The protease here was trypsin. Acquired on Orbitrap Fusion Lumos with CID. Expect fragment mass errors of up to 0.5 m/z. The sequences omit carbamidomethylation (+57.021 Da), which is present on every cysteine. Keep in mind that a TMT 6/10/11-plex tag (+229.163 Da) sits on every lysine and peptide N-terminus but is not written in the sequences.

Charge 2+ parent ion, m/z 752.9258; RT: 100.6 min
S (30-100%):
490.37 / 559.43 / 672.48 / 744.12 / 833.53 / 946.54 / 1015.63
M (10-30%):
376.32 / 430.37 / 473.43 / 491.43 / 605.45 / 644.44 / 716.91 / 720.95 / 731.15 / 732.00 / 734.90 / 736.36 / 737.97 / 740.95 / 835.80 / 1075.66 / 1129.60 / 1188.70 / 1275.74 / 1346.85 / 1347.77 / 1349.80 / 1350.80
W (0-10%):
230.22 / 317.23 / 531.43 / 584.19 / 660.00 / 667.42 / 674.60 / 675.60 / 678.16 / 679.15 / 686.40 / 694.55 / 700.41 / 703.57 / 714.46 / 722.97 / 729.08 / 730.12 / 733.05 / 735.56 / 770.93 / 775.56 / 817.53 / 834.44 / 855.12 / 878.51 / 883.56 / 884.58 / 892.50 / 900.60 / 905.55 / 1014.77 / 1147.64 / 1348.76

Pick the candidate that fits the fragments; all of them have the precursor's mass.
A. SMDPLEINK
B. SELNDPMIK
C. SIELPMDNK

Answer: C
For the b and y ions, the match counts are 8 for A, 7 for B and 16 for C.

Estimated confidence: secure, 99%
Peak annotations: b1 (317.23), y1 (376.32), b2 (430.37), y2-NH3 (473.43), y2 (490.37), y2 iso1 (491.43), a3 (531.43), b3 (559.43), y3 (605.45), a4 (644.44), b4 (672.48), y4 (736.36), prec-H2O^2+ (744.12), y5 (833.53), y5 iso1 (834.44), b6-NH3 (883.56), b6 (900.60), y6 (946.54), b7 (1015.63), y7 (1075.66), b8 (1129.60), y8 (1188.70)